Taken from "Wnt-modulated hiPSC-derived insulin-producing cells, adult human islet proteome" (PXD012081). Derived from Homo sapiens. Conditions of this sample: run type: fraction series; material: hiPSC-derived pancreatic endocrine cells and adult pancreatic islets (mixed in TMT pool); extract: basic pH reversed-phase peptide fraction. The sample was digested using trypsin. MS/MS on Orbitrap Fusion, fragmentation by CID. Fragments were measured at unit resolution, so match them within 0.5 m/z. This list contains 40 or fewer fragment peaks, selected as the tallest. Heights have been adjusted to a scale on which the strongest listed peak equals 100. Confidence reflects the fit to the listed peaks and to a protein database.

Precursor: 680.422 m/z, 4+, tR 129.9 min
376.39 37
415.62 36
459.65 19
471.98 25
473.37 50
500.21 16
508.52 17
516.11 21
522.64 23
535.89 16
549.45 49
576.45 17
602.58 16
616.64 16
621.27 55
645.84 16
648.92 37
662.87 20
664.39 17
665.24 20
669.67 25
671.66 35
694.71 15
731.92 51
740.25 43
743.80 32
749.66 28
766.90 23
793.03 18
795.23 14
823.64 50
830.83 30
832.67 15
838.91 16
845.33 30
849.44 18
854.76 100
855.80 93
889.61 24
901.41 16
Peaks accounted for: y7²⁺ at 621.27, y2 at 473.37, b9²⁺ at 740.25, y1 at 376.39, b3²⁺ at 415.62, y3 at 830.83, b11²⁺ at 845.33, b4²⁺ at 471.98, b5²⁺ at 522.64, y5²⁺ at 516.11, y4²⁺ at 459.65, y15³⁺ at 793.03, y8²⁺ at 664.39, y11²⁺ at 838.91, b7²⁺ at 616.64, y10²⁺ at 795.23
Hits: {"[+229.1629]-IK[+229.1629]ELTSTC[+57.0215]SPIISK[+229.1629]PK[+229.1629]": 0.99}
Mods: a TMT 6/10/11-plex tag on the N-terminus, a TMT 6/10/11-plex tag on K2, carbamidomethylation on C8, a TMT 6/10/11-plex tag on K14 and a TMT 6/10/11-plex tag on K16
Intensity explained: 38%
Bond coverage: 13 of 15
Taxon: Homo sapiens
Order not fixed by the main ion series: K2-E3, P10-I11